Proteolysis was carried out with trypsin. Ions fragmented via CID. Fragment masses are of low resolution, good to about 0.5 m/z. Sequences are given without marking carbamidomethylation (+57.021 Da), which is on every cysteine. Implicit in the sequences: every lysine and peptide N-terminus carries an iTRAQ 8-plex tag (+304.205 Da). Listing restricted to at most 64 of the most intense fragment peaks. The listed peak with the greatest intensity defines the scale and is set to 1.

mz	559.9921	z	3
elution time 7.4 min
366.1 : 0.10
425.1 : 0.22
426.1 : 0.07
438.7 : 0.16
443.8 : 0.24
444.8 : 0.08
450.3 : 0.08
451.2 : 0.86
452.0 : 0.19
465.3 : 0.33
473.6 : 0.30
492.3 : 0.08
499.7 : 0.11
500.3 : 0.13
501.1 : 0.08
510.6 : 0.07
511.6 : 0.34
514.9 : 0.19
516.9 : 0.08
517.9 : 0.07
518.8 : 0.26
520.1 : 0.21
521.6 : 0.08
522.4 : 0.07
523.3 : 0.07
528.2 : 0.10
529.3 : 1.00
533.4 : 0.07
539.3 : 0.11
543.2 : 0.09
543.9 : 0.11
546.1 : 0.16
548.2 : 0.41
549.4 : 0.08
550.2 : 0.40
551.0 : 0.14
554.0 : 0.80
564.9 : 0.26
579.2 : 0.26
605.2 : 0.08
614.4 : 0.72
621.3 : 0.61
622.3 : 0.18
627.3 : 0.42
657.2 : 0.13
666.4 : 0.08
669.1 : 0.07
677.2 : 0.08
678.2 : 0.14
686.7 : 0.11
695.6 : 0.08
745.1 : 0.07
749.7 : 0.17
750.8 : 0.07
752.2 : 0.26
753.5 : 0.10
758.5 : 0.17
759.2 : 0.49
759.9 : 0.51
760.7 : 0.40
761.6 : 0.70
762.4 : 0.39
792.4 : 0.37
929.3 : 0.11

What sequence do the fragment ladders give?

A precursor at m/z 559.9921 with charge 3+ means a neutral mass of 1676.954 Da.

Series: y; read from: C-terminus; start: water plus a proton (19.018):
y1 451.2: +432.2 = K(+304.21)
y2 550.2: +99.0 = V
y3 621.3: +71.1 = A
Remaining mass between the last y ion and MH+: 1056.7 = a gap (residues unknown)

b series, read from the N-terminus, beginning at a proton (1.007):
b2 546.1: +545.1 = tentatively L/I + Q, after taking off the terminal +304.21, order unknown
b3 677.2: +131.1 = M
b4 792.4: +115.2 = D
b5 929.3: +136.9 = H

Across the two ladders, b 929.3 to the complement of y 621.3: 128.4 = Q

The steps fix [545.1 Da]MDHQAVK, where a mass stands for residues that they leave open.

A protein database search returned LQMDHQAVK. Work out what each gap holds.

545.1 Da is (+304.21)-LQ, whose residues add up to 545.348.
Peptide mass: 1676.949 Da (calculated).

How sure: near certain
Marked peaks: y5^2 = 443.8, y1 = 451.2, y1 isotope = 452.0, b5^2 = 465.3, y6-18^2 = 492.3, b2-18 = 528.2, b6^2 = 529.3, y2-17 = 533.4, b2 = 546.1, y2 = 550.2, precursor-18^3 = 554.0, b7^2 = 564.9, b8^2 = 614.4, y3 = 621.3, y3 isotope = 622.3, b3 = 677.2, b4 = 792.4, b5 = 929.3